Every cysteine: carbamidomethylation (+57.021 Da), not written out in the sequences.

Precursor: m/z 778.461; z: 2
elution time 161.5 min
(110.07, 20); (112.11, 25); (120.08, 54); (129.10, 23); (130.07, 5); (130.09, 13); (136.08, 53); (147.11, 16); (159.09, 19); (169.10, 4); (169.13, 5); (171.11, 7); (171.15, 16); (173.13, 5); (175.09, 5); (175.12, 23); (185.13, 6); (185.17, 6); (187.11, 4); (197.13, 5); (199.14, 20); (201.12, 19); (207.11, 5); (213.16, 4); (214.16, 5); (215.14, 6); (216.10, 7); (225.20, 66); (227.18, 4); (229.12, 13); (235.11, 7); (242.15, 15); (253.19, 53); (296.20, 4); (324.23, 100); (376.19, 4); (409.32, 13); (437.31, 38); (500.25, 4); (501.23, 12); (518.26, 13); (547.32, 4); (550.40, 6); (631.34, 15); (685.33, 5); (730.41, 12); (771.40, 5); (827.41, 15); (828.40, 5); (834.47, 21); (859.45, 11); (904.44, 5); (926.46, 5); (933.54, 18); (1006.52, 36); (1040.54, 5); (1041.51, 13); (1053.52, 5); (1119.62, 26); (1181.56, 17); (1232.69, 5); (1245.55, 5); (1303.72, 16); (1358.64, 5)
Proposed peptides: {"[+26.0157]-LLALLFEVLQQDK": "85%", "none of these": "15%"}
Modified residues: an acetaldehyde adduct on the N-terminus; Calculated monoisotopic mass: 1554.9021 Da; Share of listed intensity explained: 62%; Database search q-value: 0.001; Neutral mass: 1554.907 Da
Fragment assignments: 147.11 (y1+), 518.26 (y4+), 631.34 (y5+), 730.41 (y6+), 859.45 (y7+), 1006.52 (y8+), 1232.69 (y10+), 1303.72 (y11+), 253.19 (b2+), 324.23 (b3+), 437.31 (b4+), 550.40 (b5+), 129.10 (y1-H2O+), 130.09 (y1-NH3+), 500.25 (y4-H2O+), 501.23 (y4-NH3+), 112.11 (a1+), 225.20 (a2+), 409.32 (a4+), 185.13 (internal LA), 185.17 (internal VL-CO), 201.12 (internal EV-CO), 213.16 (internal VL), 214.16 (internal LQ-CO), 227.18 (internal LL), 229.12 (internal EV), 242.15 (internal LQ), 376.19 (internal FEV), 120.08 (F immonium)

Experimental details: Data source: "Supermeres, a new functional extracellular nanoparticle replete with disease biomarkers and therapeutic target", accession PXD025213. Source organism: Homo sapiens. The enzyme used for digestion was trypsin. The mass spectrometer used was Q Exactive Plus, with HCD as the fragmentation method.